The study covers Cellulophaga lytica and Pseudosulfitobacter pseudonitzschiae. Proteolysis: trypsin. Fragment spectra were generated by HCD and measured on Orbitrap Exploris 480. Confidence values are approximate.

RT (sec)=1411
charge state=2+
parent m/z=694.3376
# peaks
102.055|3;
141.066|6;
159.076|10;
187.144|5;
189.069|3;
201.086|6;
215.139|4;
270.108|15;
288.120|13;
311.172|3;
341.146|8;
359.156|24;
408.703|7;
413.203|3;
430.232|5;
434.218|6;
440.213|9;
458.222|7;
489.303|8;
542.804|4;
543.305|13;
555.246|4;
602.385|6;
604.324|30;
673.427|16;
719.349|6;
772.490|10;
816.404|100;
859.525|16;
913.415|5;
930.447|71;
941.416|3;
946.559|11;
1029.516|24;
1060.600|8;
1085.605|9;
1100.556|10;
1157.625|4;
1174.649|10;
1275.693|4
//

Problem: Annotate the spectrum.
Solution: y3 +MQR = 434.218; y5 +GL = 604.324; y6 +D = 719.349; y7 +P = 816.404; y7(2+) = 408.703; y8 +N = 930.447; y9 +V = 1029.516; y10 +A = 1100.556; b2 +GT = 159.076; b3 +E = 288.120; b4 +A = 359.156; b5 +V = 458.222; y8-17 = 913.415; b2-18 = 141.066; b3-18 = 270.108; b4-18 = 341.146; b5-18 = 440.213; b6-17 = 555.246; a5 = 430.232; EA internal = 201.086; VNP internal = 311.172; Imm-E = 102.055

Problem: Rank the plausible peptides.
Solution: GTEAVNPDGLMQR [high]
Further peaks fit a co-eluting peptide: ITNNSSVAISAAIK/2 at m/z 694.89, with b2 = 215.139; y5 = 489.303; y6 = 602.385; y7 = 673.427; y8 = 772.490; y9 = 859.525; y10 = 946.559; y11 = 1060.600; y12 = 1174.649; y13 = 1275.693